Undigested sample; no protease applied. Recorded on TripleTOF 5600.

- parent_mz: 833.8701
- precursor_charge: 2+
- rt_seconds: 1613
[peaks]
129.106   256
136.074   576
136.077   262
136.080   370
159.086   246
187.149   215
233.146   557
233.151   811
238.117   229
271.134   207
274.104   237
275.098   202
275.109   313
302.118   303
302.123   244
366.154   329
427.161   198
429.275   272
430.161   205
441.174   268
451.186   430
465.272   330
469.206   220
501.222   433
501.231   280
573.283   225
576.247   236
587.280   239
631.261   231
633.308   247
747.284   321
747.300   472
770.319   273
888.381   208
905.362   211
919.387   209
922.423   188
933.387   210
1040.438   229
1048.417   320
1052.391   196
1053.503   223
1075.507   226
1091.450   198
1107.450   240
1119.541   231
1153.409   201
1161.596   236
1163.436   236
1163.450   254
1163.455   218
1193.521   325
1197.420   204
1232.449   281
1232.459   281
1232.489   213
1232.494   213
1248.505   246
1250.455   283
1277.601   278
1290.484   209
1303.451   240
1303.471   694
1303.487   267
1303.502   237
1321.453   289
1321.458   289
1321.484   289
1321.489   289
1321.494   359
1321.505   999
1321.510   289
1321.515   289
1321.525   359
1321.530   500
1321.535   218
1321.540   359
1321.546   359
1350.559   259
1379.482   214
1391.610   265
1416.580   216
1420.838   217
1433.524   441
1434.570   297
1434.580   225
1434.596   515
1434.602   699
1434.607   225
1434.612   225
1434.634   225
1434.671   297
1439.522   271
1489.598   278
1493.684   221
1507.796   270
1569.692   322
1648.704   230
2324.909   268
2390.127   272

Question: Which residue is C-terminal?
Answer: L/I, leucine or isoleucine.

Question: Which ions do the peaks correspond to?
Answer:
  233.151 y(2)
  501.231 b(4)
  747.300 b(6)
  933.387 b(7)
  1048.417 b(8)
  1163.436 b(9)
  1232.449 b(10)-H2O
  1250.455 b(10)
  1303.487 b(11)-H2O
  1321.505 b(11)
  1416.580 b(12)-H2O
  1434.580 b(12)

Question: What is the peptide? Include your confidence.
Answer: KENEMDWDDSALTI, 99%

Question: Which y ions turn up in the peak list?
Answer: y2.

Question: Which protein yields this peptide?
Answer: Calsyntenin-1 (CLSTN1, O94985), residues 897 to 910.